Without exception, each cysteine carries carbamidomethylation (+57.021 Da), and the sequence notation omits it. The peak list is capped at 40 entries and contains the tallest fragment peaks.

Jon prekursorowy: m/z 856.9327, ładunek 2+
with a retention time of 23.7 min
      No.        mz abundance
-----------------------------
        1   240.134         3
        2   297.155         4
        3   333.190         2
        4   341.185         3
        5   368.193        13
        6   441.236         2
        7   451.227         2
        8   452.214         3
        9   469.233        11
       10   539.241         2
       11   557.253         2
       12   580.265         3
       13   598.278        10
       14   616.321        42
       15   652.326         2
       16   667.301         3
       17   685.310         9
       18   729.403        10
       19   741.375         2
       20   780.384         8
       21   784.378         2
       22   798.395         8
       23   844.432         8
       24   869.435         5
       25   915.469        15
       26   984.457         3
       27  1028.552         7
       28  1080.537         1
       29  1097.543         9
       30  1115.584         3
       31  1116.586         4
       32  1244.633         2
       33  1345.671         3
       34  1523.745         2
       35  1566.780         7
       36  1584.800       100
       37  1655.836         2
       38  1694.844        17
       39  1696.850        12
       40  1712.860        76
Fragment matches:
m/z 333.19: y2 +WK
m/z 616.32: y4 +PW
m/z 729.40: y5 +L
m/z 844.43: y6 +D
m/z 915.47: y7 +A
m/z 1028.55: y8 +I
m/z 1115.58: y9 +S
m/z 1244.63: y10 +E
m/z 1345.67: y11 +T
m/z 1584.80: y14 +PAA
m/z 1655.84: y15 +A
m/z 297.16: b4
m/z 368.19: b5 +A
m/z 469.23: b6 +T
m/z 598.28: b7 +E
m/z 685.31: b8 +S
m/z 798.40: b9 +I
m/z 869.44: b10 +A
m/z 984.46: b11 +D
m/z 1097.54: b12 +L
m/z 784.38: y14-NH3²⁺
m/z 451.23: b6-H2O
m/z 580.27: b7-H2O
m/z 667.30: b8-H2O
m/z 780.38: b9-H2O
m/z 1712.86: precursor
m/z 240.13: APA internal
m/z 557.25: PAATES internal
m/z 1116.59: y9 M+1
Peptide: GAPAATESIADLPWWK [0.99]
Mods: none
Molecular formula: C80H117N19O23
Monoisotopic mass: 1711.8570 Da
Error: -3.6 ppm
Share of listed intensity explained: 88%
Bonds covered: 12 of 15
From protein: RND efflux system, outer membrane lipoprotein, NodT family (Amuc_2043, B2UP82)
Neutral mass: 1711.851 Da
Order not shown by the fragments: P3-A4, P13-W14, W15-K16

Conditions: Source species: Akkermansia muciniphila ATCC BAA-835. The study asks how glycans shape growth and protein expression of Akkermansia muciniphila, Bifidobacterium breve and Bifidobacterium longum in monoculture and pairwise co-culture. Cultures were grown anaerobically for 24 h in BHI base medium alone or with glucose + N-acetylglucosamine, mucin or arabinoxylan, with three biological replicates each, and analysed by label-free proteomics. Digestion protease: trypsin. Recorded on timsTOF Pro.